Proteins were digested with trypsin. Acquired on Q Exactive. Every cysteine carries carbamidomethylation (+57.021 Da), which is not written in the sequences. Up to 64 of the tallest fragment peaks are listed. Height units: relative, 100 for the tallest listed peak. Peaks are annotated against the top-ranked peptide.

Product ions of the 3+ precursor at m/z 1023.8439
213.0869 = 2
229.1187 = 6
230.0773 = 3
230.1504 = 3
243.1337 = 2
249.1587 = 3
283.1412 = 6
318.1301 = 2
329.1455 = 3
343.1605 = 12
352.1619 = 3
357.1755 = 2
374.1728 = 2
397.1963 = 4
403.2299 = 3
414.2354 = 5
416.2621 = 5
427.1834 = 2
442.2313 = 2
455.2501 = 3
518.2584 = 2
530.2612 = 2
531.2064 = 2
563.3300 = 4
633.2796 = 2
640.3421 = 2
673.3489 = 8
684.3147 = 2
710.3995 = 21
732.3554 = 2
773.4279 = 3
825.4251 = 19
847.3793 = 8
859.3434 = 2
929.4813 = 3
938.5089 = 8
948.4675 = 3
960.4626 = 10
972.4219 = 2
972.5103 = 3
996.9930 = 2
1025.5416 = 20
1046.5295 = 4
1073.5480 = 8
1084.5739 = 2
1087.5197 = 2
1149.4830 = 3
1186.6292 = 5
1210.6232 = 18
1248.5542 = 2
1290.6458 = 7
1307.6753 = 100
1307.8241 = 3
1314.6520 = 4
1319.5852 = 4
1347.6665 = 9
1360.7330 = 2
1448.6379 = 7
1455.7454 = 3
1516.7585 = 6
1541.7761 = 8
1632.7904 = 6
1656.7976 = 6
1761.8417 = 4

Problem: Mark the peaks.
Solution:
229.1187: b2
230.0773: internal DN
230.1504: internal TK
283.1412: internal PGQ
329.1455: internal DNV
343.1605: b3
414.2354: a4
416.2621: y4
442.2313: b4
563.3300: y5
710.3995: y6
825.4251: y7
938.5089: y8
972.4219: b9
1025.5416: y9
1210.6232: y11
1290.6458: y12-NH3
1307.6753: y12
1314.6520: b12
1541.7761: y14
1656.7976: y15

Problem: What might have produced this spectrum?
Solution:
  LDNVSDDNVTKLVDSFPGQSIDFFGALR, 99%
Probable co-eluting peptide: LGDSLIEAVEEATGMSGPDR, 2+, precursor 1023.99. Ions: y11 1149.4830, y12 1248.5542, y13 1319.5852, y14 1448.6379, y17 1761.8417